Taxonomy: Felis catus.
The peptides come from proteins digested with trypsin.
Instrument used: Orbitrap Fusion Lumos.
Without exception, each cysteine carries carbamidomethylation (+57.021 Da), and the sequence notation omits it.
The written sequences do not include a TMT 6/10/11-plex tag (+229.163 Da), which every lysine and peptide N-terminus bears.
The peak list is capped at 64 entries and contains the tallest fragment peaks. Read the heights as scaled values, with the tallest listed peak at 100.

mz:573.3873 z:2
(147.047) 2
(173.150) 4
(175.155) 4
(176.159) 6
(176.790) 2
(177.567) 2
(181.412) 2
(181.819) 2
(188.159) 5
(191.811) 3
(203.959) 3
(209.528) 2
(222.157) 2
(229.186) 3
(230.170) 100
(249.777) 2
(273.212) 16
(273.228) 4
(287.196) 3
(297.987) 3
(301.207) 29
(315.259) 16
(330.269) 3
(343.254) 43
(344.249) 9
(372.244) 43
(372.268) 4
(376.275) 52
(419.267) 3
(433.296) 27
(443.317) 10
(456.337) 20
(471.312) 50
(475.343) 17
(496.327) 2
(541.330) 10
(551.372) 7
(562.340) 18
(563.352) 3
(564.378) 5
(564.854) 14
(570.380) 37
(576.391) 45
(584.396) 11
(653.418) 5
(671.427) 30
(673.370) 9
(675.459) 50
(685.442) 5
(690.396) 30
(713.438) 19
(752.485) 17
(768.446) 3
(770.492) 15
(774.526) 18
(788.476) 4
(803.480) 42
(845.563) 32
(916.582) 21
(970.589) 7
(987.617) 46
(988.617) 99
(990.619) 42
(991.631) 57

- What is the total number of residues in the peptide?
  Length: 7 residues.

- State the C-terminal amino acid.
  K = lysine.

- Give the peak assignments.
  376.275 → y1+
475.343 → y2+
576.391 → y3+
675.459 → y4+
774.526 → y5+
845.563 → y6+
301.207 → b1+
372.244 → b2+
471.312 → b3+
570.380 → b4+
671.427 → b5+
770.492 → b6+
653.418 → b5-H2O+
752.485 → b6-H2O+
273.212 → a1+
344.249 → a2+
443.317 → a3+
564.378 → p-H2O++
230.170 → tag ion

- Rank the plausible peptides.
  AAVVTVK (99%)

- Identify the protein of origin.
  Pregnancy zone protein-like (PZP, A0ABI7YCX2), residues 1283 to 1289.

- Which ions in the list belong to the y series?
  y1, y2, y3, y4, y5 and y6.

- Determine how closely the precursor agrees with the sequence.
  The m/z calculates to 573.3865, so the error is +1.3 ppm.

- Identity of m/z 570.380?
  The ion b4+ accounts for m/z 570.380: the first 4 residues (AAVV), charge 1+.